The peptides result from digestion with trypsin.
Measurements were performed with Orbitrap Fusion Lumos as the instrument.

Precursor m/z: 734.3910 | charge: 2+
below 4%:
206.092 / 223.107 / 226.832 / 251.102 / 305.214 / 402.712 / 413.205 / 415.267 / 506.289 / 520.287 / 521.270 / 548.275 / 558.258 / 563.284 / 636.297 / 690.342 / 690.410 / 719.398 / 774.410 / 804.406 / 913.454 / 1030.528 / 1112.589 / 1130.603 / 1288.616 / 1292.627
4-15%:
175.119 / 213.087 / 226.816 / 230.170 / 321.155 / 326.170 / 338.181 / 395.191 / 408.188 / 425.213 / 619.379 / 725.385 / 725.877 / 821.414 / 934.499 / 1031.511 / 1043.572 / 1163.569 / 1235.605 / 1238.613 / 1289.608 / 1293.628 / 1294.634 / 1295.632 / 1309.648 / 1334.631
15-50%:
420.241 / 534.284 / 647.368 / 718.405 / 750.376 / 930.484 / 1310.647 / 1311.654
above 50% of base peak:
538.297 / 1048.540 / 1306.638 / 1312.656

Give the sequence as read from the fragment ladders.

The precursor sits at m/z 734.3910 with charge 2+, so the neutral mass is 1466.767 Da.

Reading from the C-terminal end, the y series starts at water plus a proton (19.018):
y1 175.119: +156.101 = R
y2 338.181: +163.062 = Y
y3 425.213: +87.032 = S
y4 538.297: +113.084 = L/I
y6 750.376: +212.079 = a gap (could be D + P, in either order)
y7 821.414: +71.038 = A
y8 934.499: +113.085 = L/I
y9 1048.540: +114.041 = N
Whole peptide (MH+) minus the last y ion: 419.23 = D with the terminal +304.21

b ladder as read from the N-terminus, with a proton (1.007) as the base:
b1 420.241: +419.234 = D with the terminal +304.21
b2 534.284: +114.043 = N
b3 647.368: +113.084 = L/I
b4 718.405: +71.037 = A
b6 930.484: +212.079 = a gap (could be D + P, in either order)
b7 1043.572: +113.088 = L/I
b8 1130.603: +87.031 = S
From the end of the b ladder to the whole peptide (MH+, less water): 319.16 = a gap (could be R + Y, in either order)

From these steps alone: [+304.2071]-DNLA(212.079 Da)LSYR. I and L are not distinguished.

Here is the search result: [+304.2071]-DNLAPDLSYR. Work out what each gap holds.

PD accounts for the 212.079 gap (calc. 212.080).
Calculated mass 1466.769 Da; observed 1466.767 Da.

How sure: secure, 99%
Ion assignments: 175.119 -> y1 | 213.087 -> internal-PD | 223.107 -> internal-SY-CO | 251.102 -> internal-SY | 305.214 -> whole tag | 321.155 -> y2-NH3 | 326.170 -> internal-PDL | 338.181 -> y2 | 408.188 -> y3-NH3 | 413.205 -> internal-PDLS | 420.241 -> b1 | 425.213 -> y3 | 506.289 -> a2 | 520.287 -> y4-H2O | 521.270 -> y4-NH3 | 534.284 -> b2 | 538.297 -> y4 | 619.379 -> a3 | 636.297 -> y5-NH3 | 647.368 -> b3 | 690.410 -> a4 | 718.405 -> b4 | 725.385 -> parent-H2O++ | 725.877 -> parent-NH3++ | 750.376 -> y6 | 821.414 -> y7 | 913.454 -> b6-NH3 | 930.484 -> b6 | 934.499 -> y8 | 1030.528 -> y9-H2O | 1031.511 -> y9-NH3 | 1043.572 -> b7 | 1048.540 -> y9 | 1112.589 -> b8-H2O | 1130.603 -> b8